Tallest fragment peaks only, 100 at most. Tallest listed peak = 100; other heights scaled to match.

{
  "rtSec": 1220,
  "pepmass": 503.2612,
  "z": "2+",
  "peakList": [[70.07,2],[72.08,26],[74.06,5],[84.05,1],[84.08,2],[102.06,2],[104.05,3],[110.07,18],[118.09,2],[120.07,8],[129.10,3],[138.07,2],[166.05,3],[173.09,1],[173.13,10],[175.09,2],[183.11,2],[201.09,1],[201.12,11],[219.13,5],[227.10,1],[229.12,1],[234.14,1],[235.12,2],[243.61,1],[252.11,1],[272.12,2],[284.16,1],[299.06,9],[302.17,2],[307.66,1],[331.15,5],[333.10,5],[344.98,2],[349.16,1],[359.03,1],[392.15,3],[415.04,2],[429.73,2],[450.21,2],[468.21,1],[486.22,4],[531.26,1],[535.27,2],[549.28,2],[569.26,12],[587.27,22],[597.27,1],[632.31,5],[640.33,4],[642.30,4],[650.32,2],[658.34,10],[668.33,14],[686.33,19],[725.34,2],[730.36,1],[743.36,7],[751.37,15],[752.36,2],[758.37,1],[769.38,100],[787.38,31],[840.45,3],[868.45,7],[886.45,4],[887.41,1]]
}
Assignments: y1 (120.07); y2 (219.13); y8 (868.45); b2 (235.12); b3 (349.16); b4 (486.22); b4²⁺ (243.61); b5 (587.27); b6 (686.33); b7 (787.38); b8 (886.45); y1-H2O (102.06); y2-H2O (201.12); y3-H2O (302.17); b3-H2O (331.15); b4-H2O (468.21); b5-H2O (569.26); b6-H2O (668.33); b7-H2O (769.38); a6 (658.34); int. NH (252.11); int. PNHT (450.21); int. PNHTV (549.28); P immonium (70.07); V immonium (72.08); T immonium (74.06); H immonium (110.07)
Best hit: HPNHTVTVT - almost certain
Theoretical neutral mass: 1004.5039 Da
Intensity explained: 73%
Cleavages seen: 8 of 8
Protein's organism: Homo sapiens
Observed mass: 1004.508 Da
Order taken from the database: none

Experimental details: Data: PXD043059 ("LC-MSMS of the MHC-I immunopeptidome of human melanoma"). Origin (species): Homo sapiens. The study maps the MHC class I immunopeptidome of human melanoma to identify tumor antigens for immunotherapy. HLA class I-bound peptides were immunopurified and sequenced by LC-MS/MS, and the peptides were identified against sample-specific databases built from RNA-sequencing. The deposited runs come from several melanoma samples (cell lines or tumor tissues), each injected once or twice, with no treatment groups. Sample conditions: extract: MHC class I immunoprecipitated peptides. Undigested sample; no protease applied. Mass spectrometer: orbitrap.